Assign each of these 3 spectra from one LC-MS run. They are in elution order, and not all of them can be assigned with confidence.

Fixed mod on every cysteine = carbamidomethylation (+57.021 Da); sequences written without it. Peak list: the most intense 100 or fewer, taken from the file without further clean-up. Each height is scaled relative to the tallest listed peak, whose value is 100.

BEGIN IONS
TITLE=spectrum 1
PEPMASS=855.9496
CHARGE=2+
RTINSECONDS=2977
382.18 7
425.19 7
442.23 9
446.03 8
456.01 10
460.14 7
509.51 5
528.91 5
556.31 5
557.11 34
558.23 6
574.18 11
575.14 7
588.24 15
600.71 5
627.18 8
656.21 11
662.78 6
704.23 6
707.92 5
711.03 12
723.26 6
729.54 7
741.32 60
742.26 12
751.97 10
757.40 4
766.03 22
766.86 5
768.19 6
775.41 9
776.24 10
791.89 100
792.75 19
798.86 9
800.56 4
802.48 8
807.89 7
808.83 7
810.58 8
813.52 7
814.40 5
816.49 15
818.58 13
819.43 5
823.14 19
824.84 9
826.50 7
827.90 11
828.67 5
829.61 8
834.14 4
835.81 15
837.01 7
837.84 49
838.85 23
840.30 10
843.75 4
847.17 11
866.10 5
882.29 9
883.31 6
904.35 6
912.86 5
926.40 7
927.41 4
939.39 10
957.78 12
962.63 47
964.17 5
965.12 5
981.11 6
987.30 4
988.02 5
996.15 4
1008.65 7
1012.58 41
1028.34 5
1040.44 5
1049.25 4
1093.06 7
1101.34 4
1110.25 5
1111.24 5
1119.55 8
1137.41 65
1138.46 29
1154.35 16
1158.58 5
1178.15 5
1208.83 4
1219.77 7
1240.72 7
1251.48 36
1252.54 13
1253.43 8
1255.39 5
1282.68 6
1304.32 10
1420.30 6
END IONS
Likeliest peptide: GAPAYNPTGPQ(deam)VTPLAR
Estimated confidence: probable
Lower-ranked matches: n/a
Peaks accounted for:
- y4, 456.01
- y6, 656.21
- y8, 882.29
- y9, 939.39
- y10, 1040.44
- y11, 1137.41
- y12, 1251.48
- y15++, 791.89
- b5, 460.14
- b6, 574.18
- b10, 926.40
- b12, 1154.35
- b13, 1255.39
- y5 or b6-NH3, 557.11
- y8 isotope, 883.31
- b10 isotope, 927.41
- y11 isotope, 1138.46
- y12 isotope, 1252.54

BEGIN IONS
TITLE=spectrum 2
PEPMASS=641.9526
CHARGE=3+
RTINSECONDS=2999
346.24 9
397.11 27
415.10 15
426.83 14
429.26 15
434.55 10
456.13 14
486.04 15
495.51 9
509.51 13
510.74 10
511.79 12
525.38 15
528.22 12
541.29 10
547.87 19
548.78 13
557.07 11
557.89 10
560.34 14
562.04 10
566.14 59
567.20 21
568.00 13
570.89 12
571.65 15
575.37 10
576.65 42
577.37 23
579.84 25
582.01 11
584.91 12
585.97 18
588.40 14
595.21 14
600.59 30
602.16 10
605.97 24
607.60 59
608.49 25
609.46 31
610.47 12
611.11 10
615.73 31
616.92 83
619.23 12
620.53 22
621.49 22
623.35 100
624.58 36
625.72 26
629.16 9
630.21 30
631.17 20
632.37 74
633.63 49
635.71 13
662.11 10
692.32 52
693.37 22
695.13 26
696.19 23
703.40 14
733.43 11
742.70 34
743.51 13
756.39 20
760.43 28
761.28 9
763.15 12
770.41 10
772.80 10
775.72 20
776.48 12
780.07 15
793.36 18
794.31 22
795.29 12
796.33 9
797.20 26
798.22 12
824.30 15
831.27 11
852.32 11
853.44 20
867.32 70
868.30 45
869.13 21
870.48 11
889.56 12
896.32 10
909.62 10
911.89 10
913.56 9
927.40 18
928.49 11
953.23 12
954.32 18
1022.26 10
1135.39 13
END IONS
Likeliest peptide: HN(deam)NCMAECLTPTIYAK
Estimated confidence: uncertain
Lower-ranked matches: HNN(deam)CMAECLTPTIYAK - outside chance
Peaks accounted for for the leading candidate:
- y5, 595.21
- y6, 692.32
- y7, 793.36
- y11++, 633.63
- b9++, 566.14
- b10++, 616.92
- y6 isotope, 693.37

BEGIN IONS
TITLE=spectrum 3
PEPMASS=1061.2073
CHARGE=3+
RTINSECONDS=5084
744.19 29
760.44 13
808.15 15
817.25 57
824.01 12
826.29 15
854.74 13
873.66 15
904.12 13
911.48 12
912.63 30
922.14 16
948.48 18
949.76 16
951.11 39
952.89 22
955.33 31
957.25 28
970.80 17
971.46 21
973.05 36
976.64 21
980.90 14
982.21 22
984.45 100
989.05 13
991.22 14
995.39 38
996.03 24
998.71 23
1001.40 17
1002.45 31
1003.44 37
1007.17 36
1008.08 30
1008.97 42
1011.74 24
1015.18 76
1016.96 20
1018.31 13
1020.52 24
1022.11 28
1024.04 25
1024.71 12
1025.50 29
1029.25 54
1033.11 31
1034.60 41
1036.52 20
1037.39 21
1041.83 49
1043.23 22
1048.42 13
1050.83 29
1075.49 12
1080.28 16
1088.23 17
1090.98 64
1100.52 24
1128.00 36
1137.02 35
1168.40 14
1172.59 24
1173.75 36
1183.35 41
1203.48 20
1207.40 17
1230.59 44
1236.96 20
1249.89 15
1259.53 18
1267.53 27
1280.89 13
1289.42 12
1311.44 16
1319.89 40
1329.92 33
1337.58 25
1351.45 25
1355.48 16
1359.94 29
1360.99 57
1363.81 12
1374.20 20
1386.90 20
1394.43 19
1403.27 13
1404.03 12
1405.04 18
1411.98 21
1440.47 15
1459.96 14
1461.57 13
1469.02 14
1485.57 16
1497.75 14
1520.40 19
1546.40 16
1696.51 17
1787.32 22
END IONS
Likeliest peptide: ENLQNYNLVTDTPLYVTAVQSGINASEVK selected as M+1
Estimated confidence: uncertain
Lower-ranked matches: n/a
Peaks accounted for:
- y7, 760.44
- y8, 817.25
- b18++, 1025.50
- b8-H2O, 971.46
- b10-NH3, 1172.59
- b21-H2O++, 1173.75

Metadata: Protein digestion was performed with trypsin. Fragmentation type: CID. The fragment scans are low resolution (about ±0.5 m/z).